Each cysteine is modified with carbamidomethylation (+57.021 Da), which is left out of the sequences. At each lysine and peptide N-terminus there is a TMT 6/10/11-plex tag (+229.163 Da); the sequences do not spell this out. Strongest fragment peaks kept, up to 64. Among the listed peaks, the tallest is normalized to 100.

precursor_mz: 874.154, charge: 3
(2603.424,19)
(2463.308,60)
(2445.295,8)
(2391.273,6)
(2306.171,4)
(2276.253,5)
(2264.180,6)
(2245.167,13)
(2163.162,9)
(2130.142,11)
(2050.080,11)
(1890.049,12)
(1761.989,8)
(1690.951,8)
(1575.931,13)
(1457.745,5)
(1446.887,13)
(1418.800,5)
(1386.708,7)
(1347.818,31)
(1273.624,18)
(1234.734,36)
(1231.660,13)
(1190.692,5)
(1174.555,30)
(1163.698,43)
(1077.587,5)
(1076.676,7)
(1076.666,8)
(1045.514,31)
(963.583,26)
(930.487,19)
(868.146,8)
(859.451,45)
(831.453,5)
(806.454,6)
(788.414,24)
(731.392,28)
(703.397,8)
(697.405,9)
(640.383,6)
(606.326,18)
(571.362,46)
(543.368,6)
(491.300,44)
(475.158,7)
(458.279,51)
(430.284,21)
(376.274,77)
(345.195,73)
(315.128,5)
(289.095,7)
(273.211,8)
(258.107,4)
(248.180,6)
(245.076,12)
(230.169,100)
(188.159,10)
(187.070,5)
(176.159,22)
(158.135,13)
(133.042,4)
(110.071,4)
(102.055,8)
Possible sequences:
  DILCGAADEVLASLKDDK | confident
Mods: only the fixed ones; Explained intensity: 80%; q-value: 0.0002; Source protein: U5 small nuclear ribonucleoprotein 200 kDa helicase (NEMVEDRAFT_v1g158557, A7RH22); Position in protein: 129-146; Taxon: Nematostella vectensis; Measured neutral mass: 2619.440 Da; Order not shown by the fragments: none
Peak assignments: 102.055 = imm. E, 133.042 = imm. C(cam), 187.070 = int. AD, 230.169 = cleaved tag, 245.076 = int. DE, 258.107 = int. AAD, 289.095 = int. CGA, 315.128 = int. GAAD, 345.195 = b1, 376.274 = y1, 430.284 = a2, 458.279 = b2, 491.300 = y2, 543.368 = a3, 571.362 = b3, 606.326 = y3, 703.397 = a4, 731.392 = b4, 788.414 = b5, 831.453 = a6, 859.451 = b6, 868.146 = p-H2O³⁺, 930.487 = b7, 963.583 = y4, 1045.514 = b8, 1076.676 = y5, 1163.698 = y6, 1174.555 = b9, 1234.734 = y7, 1273.624 = b10, 1347.818 = y8, 1386.708 = b11, 1446.887 = y9, 1457.745 = b12, 1575.931 = y10, 1690.951 = y11, 1761.989 = y12, 1890.049 = y14, 2050.080 = y15, 2130.142 = b16, 2163.162 = y16, 2245.167 = b17, 2276.253 = y17

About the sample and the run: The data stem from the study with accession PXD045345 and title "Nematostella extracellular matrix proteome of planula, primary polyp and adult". Origin (species): Nematostella vectensis. Mesoglea decellularized with N-lauryl-sarcosinate and water washes; proteins solubilized in 1 M DTT at 90 °C, TCA precipitated, SP3 trypsin digestion, TMT10plex labelling pooled as TMT9plex, offline high pH RP fractionation, LC-MS/MS on Q Exactive. The proteins underwent trypsin digestion. The mass spectrometer was Q Exactive.